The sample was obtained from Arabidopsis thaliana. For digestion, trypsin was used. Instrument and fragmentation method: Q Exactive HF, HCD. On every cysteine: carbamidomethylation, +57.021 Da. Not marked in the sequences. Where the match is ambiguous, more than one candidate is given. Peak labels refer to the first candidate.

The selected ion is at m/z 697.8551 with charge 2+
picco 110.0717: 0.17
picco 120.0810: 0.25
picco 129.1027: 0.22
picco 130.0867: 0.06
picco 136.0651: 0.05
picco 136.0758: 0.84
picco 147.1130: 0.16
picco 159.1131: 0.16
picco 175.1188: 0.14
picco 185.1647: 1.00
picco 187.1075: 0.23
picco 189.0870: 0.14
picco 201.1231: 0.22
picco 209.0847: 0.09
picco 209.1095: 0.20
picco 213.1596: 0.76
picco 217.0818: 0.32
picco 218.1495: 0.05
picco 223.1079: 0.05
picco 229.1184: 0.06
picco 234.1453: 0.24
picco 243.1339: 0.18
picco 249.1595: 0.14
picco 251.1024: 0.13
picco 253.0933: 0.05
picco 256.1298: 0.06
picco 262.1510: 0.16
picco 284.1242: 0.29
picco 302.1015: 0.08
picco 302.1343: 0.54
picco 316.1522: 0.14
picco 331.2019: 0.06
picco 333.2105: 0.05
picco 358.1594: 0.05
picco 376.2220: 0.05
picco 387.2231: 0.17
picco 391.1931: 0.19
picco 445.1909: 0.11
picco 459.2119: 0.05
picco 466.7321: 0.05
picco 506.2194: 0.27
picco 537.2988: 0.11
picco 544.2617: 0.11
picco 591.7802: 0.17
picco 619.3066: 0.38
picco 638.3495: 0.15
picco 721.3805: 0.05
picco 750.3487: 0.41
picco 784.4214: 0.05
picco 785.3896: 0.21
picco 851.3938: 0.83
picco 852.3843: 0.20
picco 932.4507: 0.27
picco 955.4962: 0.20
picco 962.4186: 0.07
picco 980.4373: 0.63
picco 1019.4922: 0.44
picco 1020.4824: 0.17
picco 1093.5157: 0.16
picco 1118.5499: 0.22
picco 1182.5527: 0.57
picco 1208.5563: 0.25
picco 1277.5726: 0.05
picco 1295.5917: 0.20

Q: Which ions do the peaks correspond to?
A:
mz,ion
120.08,imm F
129.10,y(1)-H2O
130.09,y(1)-NH3
136.08,imm Y
147.11,y(1)
185.16,a(2)
213.16,b(2)
234.15,y(2)
333.21,y(3)
376.22,b(3)
466.73,y(8)++
537.30,y(5)
591.78,y(10)++
638.35,y(6)
785.39,y(7)
932.45,y(8)
955.50,y(9)-CH4SO
1019.49,y(9)
1118.55,y(10)-CH4SO
1182.55,y(10)

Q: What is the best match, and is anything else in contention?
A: VLYSFM[Oxidation]TGFVSK
P(correct): 99%
Further peaks fit a co-eluting peptide: VSDLETMLDESR (2+), giving y(1) 175.12, b(2) 187.11, y(2) 262.15, b(3) 302.13, y(3) 391.19, y(4) 506.22, b(5) 544.26, y(5) 619.31, y(6) 750.35, y(7) 851.39, y(8) 980.44, y(9) 1093.52